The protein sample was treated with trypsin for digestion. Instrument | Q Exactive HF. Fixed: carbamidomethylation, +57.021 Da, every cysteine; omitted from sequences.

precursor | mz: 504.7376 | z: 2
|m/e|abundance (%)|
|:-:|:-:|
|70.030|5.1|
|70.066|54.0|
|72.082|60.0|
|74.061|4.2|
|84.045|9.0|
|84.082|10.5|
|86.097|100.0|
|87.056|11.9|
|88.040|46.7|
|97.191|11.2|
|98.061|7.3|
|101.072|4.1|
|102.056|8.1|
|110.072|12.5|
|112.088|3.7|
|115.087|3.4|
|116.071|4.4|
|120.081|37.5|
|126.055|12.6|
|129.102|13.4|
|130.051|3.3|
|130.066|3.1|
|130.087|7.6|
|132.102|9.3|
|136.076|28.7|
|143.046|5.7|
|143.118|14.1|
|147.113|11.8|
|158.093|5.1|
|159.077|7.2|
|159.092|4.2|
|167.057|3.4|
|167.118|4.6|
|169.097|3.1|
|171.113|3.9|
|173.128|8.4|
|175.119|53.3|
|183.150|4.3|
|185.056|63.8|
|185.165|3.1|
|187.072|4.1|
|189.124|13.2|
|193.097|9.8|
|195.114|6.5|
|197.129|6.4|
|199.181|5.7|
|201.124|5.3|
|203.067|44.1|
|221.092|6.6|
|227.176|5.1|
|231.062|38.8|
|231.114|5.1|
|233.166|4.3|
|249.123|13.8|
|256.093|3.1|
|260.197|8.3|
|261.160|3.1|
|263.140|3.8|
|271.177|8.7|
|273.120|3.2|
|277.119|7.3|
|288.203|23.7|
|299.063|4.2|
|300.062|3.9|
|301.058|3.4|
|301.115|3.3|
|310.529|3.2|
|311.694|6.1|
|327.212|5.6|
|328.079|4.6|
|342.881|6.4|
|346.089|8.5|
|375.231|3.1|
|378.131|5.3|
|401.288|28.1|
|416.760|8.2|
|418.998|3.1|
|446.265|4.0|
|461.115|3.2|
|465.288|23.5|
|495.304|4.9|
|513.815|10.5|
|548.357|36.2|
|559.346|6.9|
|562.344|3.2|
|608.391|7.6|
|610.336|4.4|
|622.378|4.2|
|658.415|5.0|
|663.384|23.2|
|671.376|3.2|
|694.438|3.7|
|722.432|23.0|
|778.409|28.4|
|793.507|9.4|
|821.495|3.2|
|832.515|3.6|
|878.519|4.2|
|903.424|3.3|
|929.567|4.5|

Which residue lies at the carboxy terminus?
Residue: arginine (R).

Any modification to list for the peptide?
No modification to report.

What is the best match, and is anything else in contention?
1. DDDDFLIR [0.99]

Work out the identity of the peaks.
- 175.119: y1
- 288.203: y2
- 401.288: y3
- 548.357: y4
- 663.384: y5
- 778.409: y6
- 231.062: b2
- 346.089: b3
- 461.115: b4
- 158.093: y1-NH3
- 271.177: y2-NH3
- 328.079: b3-H2O
- 88.040: a1
- 203.067: a2
- 199.181: int LI-CO
- 227.176: int LI
- 233.166: int FL-CO
- 261.160: int FL
- 378.131: int DDF
- 86.097: immonium L/I
- 112.088: immonium R-NH3
- 120.081: immonium F

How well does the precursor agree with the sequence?
Compared with the calculated m/z (504.7353), the error amounts to +4.6 ppm.

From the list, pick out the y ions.
y1, y2, y3, y4, y5 and y6.